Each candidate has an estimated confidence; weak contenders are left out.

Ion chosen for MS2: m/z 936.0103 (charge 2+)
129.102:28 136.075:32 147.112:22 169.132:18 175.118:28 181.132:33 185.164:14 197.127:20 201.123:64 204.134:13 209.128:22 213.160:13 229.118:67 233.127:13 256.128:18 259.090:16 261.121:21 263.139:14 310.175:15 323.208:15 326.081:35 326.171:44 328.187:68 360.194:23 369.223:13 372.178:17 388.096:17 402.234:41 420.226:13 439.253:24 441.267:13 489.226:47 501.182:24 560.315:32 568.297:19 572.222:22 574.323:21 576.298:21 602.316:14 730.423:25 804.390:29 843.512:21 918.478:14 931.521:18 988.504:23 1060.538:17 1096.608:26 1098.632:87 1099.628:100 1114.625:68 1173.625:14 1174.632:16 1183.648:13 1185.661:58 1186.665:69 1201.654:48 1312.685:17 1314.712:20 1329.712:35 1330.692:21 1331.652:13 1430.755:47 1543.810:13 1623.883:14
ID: DIVLTQSP[+15.9949]ASLAVSLGQR
Estimated confidence: 70%
Alternatives: none of these, 30%
Neutral mass: 1870.006 Da
Peak labels:
y1 175.118
a2 201.123
b2 229.118
b3-H2O 310.175
b3 328.187
y3 360.194
b4 441.267
y5 560.315
y7 730.423
y8 843.512
y11-H2O 1096.608
y11 1114.625
y12-H2O 1183.648
y12 1201.654
y13-NH3 1312.685
y13 1329.712
y14 1430.755

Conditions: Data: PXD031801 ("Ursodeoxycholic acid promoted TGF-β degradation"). Material from Mus musculus was analysed. The digestion used trypsin. Peptides were fragmented with HCD and the spectra were recorded on Orbitrap Fusion Lumos.